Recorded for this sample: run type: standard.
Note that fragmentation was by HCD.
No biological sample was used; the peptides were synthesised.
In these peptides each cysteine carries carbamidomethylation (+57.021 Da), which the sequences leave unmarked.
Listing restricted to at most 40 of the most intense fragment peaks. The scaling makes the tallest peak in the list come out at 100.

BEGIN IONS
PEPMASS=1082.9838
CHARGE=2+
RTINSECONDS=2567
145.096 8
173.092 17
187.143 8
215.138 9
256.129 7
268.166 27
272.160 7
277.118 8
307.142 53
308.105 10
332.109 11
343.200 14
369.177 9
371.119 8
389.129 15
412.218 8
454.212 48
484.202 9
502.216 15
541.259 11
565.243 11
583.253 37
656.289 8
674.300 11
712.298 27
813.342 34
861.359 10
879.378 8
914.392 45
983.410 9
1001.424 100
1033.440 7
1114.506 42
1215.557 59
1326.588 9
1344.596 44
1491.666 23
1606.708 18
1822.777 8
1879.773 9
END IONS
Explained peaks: 307.142 is y2 +CK, 454.212 is y3 +F, 583.253 is y4 +E, 712.298 is y5 +E, 813.342 is y6 +T, 914.392 is y7 +T, 1001.424 is y8 +S, 1114.506 is y9 +L, 1215.557 is y10 +T, 1344.596 is y11 +E, 1491.666 is y12 +F, 1606.708 is y13 +D, 1822.777 is y15 +SE, 1879.773 is y16 +G, 173.092 is b2 +AT, 343.200 is b4 +LG, 674.300 is b7 +SED, 565.243 is y4-H2O, 983.410 is y8-H2O, 1326.588 is y11-H2O, 268.166 is b3-H2O, 412.218 is b5-H2O, 541.259 is b6-H2O, 656.289 is b7-H2O, 1033.440 is b10-H2O, 145.096 is a2, 187.143 is int TL-CO, 215.138 is int TL, 272.160 is int TLG, 277.118 is int FE, 308.105 is int FC, 332.109 is int SED, 389.129 is int GSED
Peptide: ATLGSEDFETLSTTEEFCK [99%]
Modified residues: only the fixed ones | Chemical formula: C92H141N21O37S | Calculated monoisotopic mass: 2163.9518 Da | Precursor mass error: +0.6 ppm | Explained intensity: 92% | Bond coverage: 15 of 18 | Neutral mass: 2163.953 Da | Residues the ladder does not order: A1-T2, S5-E6, C18-K19